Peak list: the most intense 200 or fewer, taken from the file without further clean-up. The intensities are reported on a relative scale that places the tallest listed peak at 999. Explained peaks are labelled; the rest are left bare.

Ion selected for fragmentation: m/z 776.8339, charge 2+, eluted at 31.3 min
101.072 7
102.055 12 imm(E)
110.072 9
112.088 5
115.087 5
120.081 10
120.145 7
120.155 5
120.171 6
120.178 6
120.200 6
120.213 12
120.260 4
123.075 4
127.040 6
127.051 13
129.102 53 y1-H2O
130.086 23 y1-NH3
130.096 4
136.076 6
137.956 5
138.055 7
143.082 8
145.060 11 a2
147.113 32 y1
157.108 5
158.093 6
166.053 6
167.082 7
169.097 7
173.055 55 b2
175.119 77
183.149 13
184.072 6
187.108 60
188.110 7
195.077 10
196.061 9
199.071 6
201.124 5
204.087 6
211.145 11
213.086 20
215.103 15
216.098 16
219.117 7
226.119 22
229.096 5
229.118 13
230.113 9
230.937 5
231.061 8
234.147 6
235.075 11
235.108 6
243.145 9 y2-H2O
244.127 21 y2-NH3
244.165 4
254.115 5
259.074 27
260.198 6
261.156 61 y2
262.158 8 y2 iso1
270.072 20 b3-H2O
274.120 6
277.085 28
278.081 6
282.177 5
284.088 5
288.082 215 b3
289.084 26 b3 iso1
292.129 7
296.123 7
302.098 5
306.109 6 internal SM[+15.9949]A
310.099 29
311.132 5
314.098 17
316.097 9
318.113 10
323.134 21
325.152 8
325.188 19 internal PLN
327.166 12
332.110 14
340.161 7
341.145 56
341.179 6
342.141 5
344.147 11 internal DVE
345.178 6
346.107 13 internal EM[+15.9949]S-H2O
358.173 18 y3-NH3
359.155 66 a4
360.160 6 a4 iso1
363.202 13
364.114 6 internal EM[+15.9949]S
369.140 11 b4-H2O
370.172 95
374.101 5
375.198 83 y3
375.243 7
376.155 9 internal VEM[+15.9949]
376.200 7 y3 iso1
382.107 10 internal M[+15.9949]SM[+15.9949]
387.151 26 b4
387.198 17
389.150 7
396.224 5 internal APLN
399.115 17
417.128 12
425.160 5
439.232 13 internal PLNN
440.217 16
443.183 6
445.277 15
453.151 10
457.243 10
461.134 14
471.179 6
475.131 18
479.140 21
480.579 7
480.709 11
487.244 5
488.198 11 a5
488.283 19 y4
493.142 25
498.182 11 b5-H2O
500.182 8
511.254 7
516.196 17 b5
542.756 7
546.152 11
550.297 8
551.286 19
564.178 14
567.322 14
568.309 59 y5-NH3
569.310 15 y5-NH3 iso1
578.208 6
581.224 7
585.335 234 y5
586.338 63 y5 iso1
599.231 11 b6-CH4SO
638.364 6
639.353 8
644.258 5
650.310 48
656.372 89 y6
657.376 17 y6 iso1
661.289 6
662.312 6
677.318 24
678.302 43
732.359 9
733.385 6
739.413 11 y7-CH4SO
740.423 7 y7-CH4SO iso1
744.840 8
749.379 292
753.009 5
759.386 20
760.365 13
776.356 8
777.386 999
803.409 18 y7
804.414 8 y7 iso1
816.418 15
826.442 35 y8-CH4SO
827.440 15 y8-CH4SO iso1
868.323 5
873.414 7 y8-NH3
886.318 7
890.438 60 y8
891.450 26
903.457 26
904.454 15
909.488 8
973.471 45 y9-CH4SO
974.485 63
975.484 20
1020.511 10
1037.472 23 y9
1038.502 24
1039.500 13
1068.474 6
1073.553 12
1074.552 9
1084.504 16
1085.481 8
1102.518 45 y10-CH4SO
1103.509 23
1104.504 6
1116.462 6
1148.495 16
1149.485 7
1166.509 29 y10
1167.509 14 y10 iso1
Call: GDDVEM[+15.9949]SM[+15.9949]APLNNK (secure)
Precursor error: -0.8 ppm | Matched intensity: 35% | Observed mass: 1551.653 Da | Stretches of unproven order: G1-D2

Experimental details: The sample derives from Drosophila melanogaster. Enzyme: trypsin. Acquisition details: instrument Q Exactive, fragmentation HCD.